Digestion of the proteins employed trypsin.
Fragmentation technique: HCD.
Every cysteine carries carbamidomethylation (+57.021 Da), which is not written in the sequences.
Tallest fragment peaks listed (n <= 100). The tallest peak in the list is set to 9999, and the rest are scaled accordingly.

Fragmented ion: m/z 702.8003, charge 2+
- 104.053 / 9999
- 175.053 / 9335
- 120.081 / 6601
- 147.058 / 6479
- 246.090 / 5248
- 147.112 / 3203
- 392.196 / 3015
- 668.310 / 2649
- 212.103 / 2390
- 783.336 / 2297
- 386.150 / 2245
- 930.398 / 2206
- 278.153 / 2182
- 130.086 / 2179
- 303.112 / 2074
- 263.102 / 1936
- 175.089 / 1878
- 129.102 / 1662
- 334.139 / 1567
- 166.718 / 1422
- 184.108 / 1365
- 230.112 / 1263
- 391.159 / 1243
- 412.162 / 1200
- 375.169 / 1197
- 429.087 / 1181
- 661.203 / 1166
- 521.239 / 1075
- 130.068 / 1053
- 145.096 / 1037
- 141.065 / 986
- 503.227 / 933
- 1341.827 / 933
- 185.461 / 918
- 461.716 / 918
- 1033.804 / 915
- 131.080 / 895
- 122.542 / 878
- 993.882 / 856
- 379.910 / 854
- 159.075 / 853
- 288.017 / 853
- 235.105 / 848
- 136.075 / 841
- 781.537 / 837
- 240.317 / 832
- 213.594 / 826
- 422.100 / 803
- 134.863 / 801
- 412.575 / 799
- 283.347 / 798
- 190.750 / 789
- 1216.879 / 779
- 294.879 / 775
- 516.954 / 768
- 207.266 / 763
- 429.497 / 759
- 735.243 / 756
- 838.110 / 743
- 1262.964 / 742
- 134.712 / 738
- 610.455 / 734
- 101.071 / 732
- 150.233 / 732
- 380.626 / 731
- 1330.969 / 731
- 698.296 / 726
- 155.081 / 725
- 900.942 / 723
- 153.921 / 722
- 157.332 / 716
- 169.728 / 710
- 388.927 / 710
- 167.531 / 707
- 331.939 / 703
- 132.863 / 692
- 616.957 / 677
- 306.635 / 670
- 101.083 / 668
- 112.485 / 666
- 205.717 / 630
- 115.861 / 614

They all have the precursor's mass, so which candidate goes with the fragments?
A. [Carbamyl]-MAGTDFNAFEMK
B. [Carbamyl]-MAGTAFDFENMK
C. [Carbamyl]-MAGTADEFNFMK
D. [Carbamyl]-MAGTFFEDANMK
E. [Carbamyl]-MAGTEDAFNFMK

B, that is, [Carbamyl]-MAGTAFDFENMK.

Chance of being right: 99%
Peak identities: imm. M at 104.053 | imm. F at 120.081 | y1-18 at 129.102 | y1-17 at 130.086 | int(GT-28) at 131.080 | int(GT-18) at 141.065 | a1 at 147.058 | y1 at 147.112 | int(GT) at 159.075 | b1 at 175.053 | int(AGT-18) at 212.103 | int(AGT) at 230.112 | int(FD-28) at 235.105 | b2 at 246.090 | int(FD) at 263.102 | y2 at 278.153 | b3 at 303.112 | int(AFD) at 334.139 | y3-17 at 375.169 | b4-18 at 386.150 | int(FEN) at 391.159 | y3 at 392.196 | y4-18 at 503.227 | y4 at 521.239 | y5 at 668.310 | y6 at 783.336 | y7 at 930.398